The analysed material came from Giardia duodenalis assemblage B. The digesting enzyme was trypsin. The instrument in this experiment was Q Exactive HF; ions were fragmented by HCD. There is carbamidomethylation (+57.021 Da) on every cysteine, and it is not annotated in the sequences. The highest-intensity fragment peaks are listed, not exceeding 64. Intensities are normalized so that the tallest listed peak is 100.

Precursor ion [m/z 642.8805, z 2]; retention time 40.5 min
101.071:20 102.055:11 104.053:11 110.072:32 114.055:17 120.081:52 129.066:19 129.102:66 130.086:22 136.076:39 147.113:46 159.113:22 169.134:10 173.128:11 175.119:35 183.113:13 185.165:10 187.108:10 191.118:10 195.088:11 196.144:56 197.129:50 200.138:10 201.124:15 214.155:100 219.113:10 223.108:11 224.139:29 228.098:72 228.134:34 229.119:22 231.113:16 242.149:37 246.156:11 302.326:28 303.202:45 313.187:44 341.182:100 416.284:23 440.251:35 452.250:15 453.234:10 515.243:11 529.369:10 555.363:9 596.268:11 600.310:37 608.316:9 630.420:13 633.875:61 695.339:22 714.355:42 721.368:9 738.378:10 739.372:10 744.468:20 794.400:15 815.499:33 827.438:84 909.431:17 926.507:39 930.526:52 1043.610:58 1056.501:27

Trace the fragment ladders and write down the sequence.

From precursor m/z 642.8805 and charge 2+, the neutral mass comes to 1283.746 Da.

y ladder as read from the C-terminus, with water plus a proton (19.018) as the base:
y1 147.113: +128.095 = K
y 303.202: +156.089 = a gap, perhaps R, or G + V
y 416.284: +113.082 = L/I
y 529.369: +113.085 = L/I
y 630.420: +101.051 = T
y 744.468: +114.048 = N
y 815.499: +71.031 = A
y 930.526: +115.027 = D
y 1043.610: +113.084 = L/I
The gap from the last y ion to the whole peptide (MH+) is 241.14, which corresponds to a gap, perhaps L/I + Q

Together the steps give (241.14 Da)LDANTLL(156.089 Da)K, with each open stretch written as its mass. Each L may be isoleucine.

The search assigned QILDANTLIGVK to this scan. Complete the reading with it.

QI weighs 241.143, for the gap of 241.14.
GV weighs 156.090, for the gap of 156.089.
The peptide's calculated mass is 1283.745 Da.

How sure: 0.99
Fragment assignments: 147.113 y_1, 303.202 y_3, 416.284 y_4, 529.369 y_5, 630.420 y_6, 744.468 y_7, 815.499 y_8, 930.526 y_9, 1043.610 y_10, 242.149 b_2, 129.102 y_1-H2O, 130.086 y_1-NH3, 224.139 b_2-H2O, 452.250 b_4-H2O, 453.234 b_4-NH3, 738.378 b_7-H2O, 101.071 a_1, 214.155 a_2, 633.875 prec-H2O 2+